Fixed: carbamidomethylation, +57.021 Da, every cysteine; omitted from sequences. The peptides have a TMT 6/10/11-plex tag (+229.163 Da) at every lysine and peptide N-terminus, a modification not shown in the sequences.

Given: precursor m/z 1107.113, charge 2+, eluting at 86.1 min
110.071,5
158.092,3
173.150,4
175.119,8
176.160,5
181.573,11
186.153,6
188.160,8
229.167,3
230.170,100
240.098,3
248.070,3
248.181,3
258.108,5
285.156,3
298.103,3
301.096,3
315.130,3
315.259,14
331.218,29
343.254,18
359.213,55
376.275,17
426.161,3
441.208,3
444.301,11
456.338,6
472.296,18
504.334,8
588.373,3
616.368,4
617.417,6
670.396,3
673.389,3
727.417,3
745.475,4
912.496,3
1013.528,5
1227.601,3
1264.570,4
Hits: {"ELPTGGQEGEQLQLQK": "99%"}
Explained intensity: 66%; Backbone bonds with an ion: 10 of 15; Protein's organism: Mus musculus; Measured neutral mass: 2212.211 Da; Order not shown by the fragments: P3-T4, G6-Q7, E8-E10, Q11-L12
Annotation: 230.170 -> tag ion, 315.130 -> GQE internal, 331.218 -> a1, 359.213 -> b1, 376.275 -> y1, 441.208 -> PTGGQ internal, 444.301 -> a2, 472.296 -> b2, 504.334 -> y2, 617.417 -> y3, 670.396 -> b4, 727.417 -> b5, 745.475 -> y4, 912.496 -> b7, 1227.601 -> b10

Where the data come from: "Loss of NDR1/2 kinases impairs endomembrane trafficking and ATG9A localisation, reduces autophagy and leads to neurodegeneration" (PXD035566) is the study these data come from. The sample is from Mus musculus. Conditions of this sample: strain: C57BL/6J background; material: hippocampus; time: postnatal day 20; extract: total proteome (phospho-enrichment flow-through), high-pH reversed-phase fraction; tmt mix: 5 control and 5 Ndr1/2 double knockout hippocampi; fraction: high-pH fraction 4. Protein cleavage by trypsin. Instrument and fragmentation method: Orbitrap Eclipse, HCD.